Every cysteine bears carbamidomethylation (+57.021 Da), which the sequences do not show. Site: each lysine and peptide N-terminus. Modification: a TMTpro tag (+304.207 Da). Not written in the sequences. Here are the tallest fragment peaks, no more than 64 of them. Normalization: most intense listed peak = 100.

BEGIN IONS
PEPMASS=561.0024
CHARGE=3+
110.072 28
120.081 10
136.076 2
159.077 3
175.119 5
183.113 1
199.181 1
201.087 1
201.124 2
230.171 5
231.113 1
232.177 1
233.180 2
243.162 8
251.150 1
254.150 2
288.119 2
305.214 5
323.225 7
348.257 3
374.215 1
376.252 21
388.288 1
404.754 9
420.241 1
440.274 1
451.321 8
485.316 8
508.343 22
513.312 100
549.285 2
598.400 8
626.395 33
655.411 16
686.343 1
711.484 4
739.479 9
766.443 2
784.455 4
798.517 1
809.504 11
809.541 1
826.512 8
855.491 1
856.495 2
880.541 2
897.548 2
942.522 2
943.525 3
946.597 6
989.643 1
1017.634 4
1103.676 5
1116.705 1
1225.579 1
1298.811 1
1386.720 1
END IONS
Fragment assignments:
513.312 → b2
626.395 → b3
110.072 → immonium H
508.343 → y2
376.252 → b1
655.411 → y3
120.081 → immonium F
404.754 → b5-18^2
739.479 → b4
451.321 → y1
485.316 → a2
826.512 → b5
598.400 → a3
305.214 → cleaved tag
711.484 → a4
784.455 → y4
159.077 → SA internal
348.257 → a1
942.522 → y6
897.548 → b6
766.443 → y4-18
201.124 → LS internal
288.119 → SAE internal
201.087 → AE internal
855.491 → y5
798.517 → a5
440.274 → b6-18^2
251.150 → HL internal
183.113 → LS-18 internal
First choice: AHLLSAEFGK (99%)
Share of listed intensity explained: 80%; Measured neutral mass: 1679.985 Da; Order not shown by the fragments: none

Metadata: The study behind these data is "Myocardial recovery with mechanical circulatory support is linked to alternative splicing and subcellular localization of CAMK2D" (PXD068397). The sample originates from Homo sapiens. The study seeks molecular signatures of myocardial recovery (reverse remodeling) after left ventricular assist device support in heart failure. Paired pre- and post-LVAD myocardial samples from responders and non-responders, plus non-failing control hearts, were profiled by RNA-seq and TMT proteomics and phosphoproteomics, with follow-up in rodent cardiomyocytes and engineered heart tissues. The enzyme used for digestion was trypsin. Instrument of acquisition: Q Exactive HF-X. Processing: isotope clusters collapsed and converted to charge 1; other peaks left as measured.